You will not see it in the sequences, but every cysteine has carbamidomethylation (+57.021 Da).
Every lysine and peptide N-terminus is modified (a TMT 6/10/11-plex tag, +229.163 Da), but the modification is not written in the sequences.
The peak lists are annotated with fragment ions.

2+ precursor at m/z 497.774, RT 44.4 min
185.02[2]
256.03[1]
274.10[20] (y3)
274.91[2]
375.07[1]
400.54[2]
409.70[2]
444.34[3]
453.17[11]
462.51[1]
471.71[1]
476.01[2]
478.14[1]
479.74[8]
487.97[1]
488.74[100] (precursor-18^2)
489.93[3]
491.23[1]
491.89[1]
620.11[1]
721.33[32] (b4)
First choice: IYNTPSA
Estimated confidence: 95%
Elemental formula: C42[13C]4H72N9[15N]O14 | Calculated mass: 993.5334 Da | Intensity explained: 77% | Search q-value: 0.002 | Protein: Neural cell adhesion molecule 1 (Ncam1, P13595) | Residues: 456-462 | Termini: one end was not made by the enzyme | Stretches of unproven order: I1-T4, P5-A7

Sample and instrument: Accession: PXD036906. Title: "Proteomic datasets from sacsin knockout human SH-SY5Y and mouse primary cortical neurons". The analysed material came from Mus musculus. Enzyme used for proteolysis: trypsin. Note that fragmentation was by CID. Fragment tolerance: 0.5 m/z.